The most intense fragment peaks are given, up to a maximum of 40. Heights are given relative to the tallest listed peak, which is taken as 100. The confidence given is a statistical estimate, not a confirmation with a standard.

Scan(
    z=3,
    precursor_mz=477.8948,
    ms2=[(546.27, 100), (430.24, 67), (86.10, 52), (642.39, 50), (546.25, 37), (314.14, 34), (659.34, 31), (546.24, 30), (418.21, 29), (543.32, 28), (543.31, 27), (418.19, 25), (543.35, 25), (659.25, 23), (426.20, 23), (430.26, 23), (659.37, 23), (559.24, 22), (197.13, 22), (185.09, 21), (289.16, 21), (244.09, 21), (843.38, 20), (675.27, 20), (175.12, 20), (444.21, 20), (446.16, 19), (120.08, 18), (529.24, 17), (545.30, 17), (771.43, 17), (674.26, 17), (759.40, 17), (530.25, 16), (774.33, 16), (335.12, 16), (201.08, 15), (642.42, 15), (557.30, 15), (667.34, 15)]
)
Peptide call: DSDQLDVIQENR, 99%
Mods: none; Calculated monoisotopic mass: 1430.6638 Da; Matched intensity: 29%; Backbone bonds with an ion: 7 of 11; Order taken from the database: D1-Q4, Q9-E10
Fragment ions:
- y4, 546.27
- Imm-L/I, 86.10
- y5, 659.34
- b5, 559.24
- y2, 289.16
- y1, 175.12
- b4, 446.16
- y4-NH3, 529.24
- b6, 674.26

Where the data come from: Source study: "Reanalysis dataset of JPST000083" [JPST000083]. The origin of the sample is Homo sapiens. iPSC protein digest analysed without prefractionation on a two-meter monolithic silica C18 capillary column coupled to a TripleTOF 5600; data searched with ProteinPilot, X!Tandem and Comet against UniProt/Swiss-Prot human. Recorded for this sample: strain: 414C2 induced pluripotent stem cell line; material: cells. Proteins were subjected to digestion with trypsin. Measurements were performed with TripleTOF 5600 as the instrument.